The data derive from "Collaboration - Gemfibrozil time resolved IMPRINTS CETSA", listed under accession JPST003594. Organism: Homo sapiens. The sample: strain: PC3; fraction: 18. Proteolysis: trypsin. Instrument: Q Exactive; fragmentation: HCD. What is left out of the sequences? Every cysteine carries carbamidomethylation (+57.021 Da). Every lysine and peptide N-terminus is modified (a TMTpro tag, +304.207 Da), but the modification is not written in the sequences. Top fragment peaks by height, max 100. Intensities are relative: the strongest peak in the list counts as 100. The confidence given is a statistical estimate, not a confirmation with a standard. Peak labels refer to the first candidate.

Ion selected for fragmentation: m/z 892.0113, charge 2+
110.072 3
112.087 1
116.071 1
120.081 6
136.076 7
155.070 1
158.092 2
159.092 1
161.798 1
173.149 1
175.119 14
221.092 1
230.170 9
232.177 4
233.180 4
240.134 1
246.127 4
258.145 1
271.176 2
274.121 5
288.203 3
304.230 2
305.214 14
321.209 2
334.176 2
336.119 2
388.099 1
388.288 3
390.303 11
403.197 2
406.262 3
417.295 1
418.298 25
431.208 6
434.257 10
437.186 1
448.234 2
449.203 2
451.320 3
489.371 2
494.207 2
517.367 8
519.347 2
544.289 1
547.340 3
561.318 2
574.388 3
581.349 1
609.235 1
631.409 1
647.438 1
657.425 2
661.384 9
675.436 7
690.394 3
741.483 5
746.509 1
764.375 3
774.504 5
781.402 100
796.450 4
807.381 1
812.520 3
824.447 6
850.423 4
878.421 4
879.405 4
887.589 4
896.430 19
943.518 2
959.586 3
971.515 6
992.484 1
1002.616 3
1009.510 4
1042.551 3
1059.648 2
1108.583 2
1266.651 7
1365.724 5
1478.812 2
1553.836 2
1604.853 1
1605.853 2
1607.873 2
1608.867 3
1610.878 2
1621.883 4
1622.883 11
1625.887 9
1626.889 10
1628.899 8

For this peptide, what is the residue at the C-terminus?
It is arginine (R).

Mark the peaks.
y1 175.119
y2 288.203
y3 448.234
y4 561.318
y6 781.402
y7 896.430
y8 1009.510
y9 1108.583
y11 1266.651
y12 1365.724
b1 418.298
b2 517.367
b3 574.388
b4 675.436
b5 774.504
b6 887.589
b7 1002.616
y1-NH3 158.092
y2-NH3 271.176
y3-NH3 431.208
y4-NH3 544.289
y6-NH3 764.375
y7-NH3 879.405
y8-NH3 992.484
b4-H2O 657.425
a1 390.303
a2 489.371
a4 647.438
a5 746.509
internal GY 221.092
internal VGT-H2O 240.134
internal LC-CO 246.127
internal VGT 258.145
internal LC 274.121
internal GYL 334.176
internal N[Deamidated]GY 336.119
internal YLC 437.186
internal LN[Deamidated]GY 449.203
internal GYLC 494.207
immonium R-NH3 112.087
immonium Y 136.076
tag ion 305.214

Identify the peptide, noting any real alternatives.
LVGTVLN[Deamidated]GYLCLR (confident, 99%)